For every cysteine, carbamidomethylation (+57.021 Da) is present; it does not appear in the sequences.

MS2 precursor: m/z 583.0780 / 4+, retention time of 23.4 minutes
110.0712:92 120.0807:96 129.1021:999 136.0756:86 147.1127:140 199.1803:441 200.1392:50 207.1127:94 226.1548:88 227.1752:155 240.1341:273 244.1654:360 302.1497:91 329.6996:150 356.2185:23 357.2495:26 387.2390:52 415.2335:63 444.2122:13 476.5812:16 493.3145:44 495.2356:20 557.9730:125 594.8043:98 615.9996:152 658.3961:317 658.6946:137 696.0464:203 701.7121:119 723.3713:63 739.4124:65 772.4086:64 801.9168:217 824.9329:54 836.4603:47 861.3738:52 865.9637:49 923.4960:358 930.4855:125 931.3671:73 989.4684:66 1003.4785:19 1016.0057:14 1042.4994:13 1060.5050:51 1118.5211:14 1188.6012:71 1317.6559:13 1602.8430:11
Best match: LLEKPYVRDDDKAKPGFLPK, probability 0.99
PTMs: none
Formula: C108H173N27O30
Bond coverage: 10 of 19
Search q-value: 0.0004
Protein: Protein PRRC2C (PRRC2C, Q9Y520)
Position in protein: 1317-1336
Taxon: Homo sapiens
Measured neutral mass: 2328.283 Da
Peak identities: y1-H2O (129.1021), a2 (199.1803), y2 (244.1654), y16++ (923.4960), y6 (658.3961), b18+++ (696.0464), b2 (227.1752), y16+++ (615.9996), y6++ (329.6996), y1 (147.1127), y17+++ (658.6946), b14+++ (557.9730), y18+++ (701.7121), imm. F (120.0807), internal-PGF (302.1497), y2-H2O (226.1548), imm. Y (136.0756), y19+++ (739.4124), b13++ (772.4086), internal-PGFL (415.2335), internal-KA (200.1392), y15-H2O++ (865.9637), b14++ (836.4603), y9++ (493.3145), y3 (357.2495), b3 (356.2185)

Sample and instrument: Sample from Homo sapiens. TurboID streptavidin pull-down gel bands; reduction, alkylation, in-gel trypsin digestion. Enzyme: trypsin. Fragmentation: HCD.